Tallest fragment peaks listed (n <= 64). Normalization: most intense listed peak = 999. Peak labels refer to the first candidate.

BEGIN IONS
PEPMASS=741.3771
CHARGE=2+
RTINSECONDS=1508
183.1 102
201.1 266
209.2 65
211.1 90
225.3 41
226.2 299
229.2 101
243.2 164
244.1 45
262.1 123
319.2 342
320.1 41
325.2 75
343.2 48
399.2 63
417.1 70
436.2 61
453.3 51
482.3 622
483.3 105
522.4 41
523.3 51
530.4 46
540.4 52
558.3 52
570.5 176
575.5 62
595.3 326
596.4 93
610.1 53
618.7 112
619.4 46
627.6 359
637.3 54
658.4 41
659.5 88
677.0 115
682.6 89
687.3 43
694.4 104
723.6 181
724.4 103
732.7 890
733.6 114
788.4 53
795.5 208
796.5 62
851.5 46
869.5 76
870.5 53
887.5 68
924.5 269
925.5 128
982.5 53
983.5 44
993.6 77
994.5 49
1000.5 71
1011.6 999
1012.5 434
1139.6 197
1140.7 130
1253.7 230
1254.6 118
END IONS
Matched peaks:
201.1  a2
211.1  b2-H2O
229.2  b2
262.1  y2
319.2  y3
325.2  b3-H2O
343.2  b3
453.3  b4-H2O
482.3  y4
483.3  y4+i
530.4  a5
540.4  b5-H2O
558.3  b5
570.5  y10(2+)
595.3  y5
596.4  y5+i
627.6  y11(2+)
659.5  b12-H2O(2+) or a6
677.0  y12(2+)
687.3  b6
694.4  y6
732.7  prec-H2O(2+)
788.4  b7
795.5  y7
796.5  y7+i
869.5  b8-H2O
887.5  b8
924.5  y8
925.5  y8+i
982.5  b9-H2O
993.6  y9-H2O
1000.5  b9
1011.6  y9
1012.5  y9+i
1139.6  y10
1140.7  y10+i
1253.7  y11
1254.6  y11+i
Peptide candidates:
  EVNKSETVIYGDK, 99%
Modifications: none
Formula: C64H104N16O24
Calculated monoisotopic mass: 1480.7409 Da
Precursor mass error: -0.9 ppm
Bond coverage: 11 of 12
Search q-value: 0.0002
Neutral mass: 1480.740 Da

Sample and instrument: Recorded for this sample: organism: enrichment culture (Acetobacterium wieringae and Comamonas sp.); material: cells; medium: H2/bicarbonate minimal medium; treatment: no isoprene; time: 10 days. Enzyme: trypsin. Mass spectrometer: Orbitrap Fusion Lumos. Fragmentation method: HCD. Fragment masses are of low resolution, good to about 0.5 m/z.